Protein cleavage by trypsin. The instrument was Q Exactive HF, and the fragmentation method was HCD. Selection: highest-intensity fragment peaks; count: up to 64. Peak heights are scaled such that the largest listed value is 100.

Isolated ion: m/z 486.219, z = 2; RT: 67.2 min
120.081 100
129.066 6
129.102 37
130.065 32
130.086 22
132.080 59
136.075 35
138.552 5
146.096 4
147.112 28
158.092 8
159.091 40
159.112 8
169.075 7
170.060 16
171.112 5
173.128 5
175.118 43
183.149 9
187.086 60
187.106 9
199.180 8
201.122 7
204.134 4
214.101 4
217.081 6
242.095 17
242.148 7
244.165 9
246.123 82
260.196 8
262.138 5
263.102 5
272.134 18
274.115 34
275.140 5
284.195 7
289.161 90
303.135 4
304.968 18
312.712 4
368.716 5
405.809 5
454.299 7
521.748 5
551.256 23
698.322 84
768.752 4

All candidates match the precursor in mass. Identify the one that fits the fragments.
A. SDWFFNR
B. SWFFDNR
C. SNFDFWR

Choose B, SWFFDNR. The counts of b and y ions that match are 2 for A, 5 for B and 1 for C.

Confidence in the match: fairly high
Fragment assignments: y1 (175.12), y2 (289.16), y4 (551.26), y5 (698.32), b2 (274.12), y1-NH3 (158.09), y2-NH3 (272.13), a2 (246.12), int FD (263.10), imm F (120.08), imm W (159.09)